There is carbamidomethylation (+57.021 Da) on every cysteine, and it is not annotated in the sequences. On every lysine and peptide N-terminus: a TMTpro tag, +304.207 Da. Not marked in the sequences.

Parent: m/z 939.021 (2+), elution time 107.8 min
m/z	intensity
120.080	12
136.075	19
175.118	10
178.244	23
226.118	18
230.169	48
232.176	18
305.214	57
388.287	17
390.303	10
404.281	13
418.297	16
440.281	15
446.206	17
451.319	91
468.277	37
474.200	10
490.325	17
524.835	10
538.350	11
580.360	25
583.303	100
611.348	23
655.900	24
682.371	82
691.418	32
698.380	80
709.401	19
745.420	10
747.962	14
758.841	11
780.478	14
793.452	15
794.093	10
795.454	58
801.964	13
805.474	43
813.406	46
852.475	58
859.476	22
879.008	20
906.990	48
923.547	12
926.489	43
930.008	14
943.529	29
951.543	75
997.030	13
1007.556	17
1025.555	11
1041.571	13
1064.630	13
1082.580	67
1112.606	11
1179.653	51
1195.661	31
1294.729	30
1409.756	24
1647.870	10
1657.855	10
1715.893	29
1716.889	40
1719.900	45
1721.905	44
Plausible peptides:
1. YDVLGVIDSCK | 99%
Mods: only the fixed ones
Calculated mass: 1876.0261 Da
Backbone bonds with an ion: 10 of 10
Source protein: Membrane-associated guanylate kinase, WW and PDZ domain-containing protein 1 (MAGI1, Q96QZ7)
Residues: 84-94
Taxon: Homo sapiens
Measured neutral mass: 1876.027 Da
Fragment assignments:
imm. Y	136.08
intact tag	305.21
a1	440.28
y1	451.32
b1	468.28
b2	583.30
y2	611.35
b3	682.37
y3	698.38
b4	795.45
y4	813.41
b5	852.48
a6	923.55
y5	926.49
p-H2O²⁺	930.01
b6	951.54
y6-H2O	1007.56
y6	1025.56
b7	1064.63
y7	1082.58
b8	1179.65
y8	1195.66
y9	1294.73
y10	1409.76

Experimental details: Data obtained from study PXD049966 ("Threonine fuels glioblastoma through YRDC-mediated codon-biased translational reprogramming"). Sample species: Homo sapiens. The sample: strain: GSC456; material: glioblastoma stem cells; health: glioblastoma; fraction: 04. Digestion was done with trypsin. Instrument used: Orbitrap Fusion Lumos. Fragmentation used: HCD.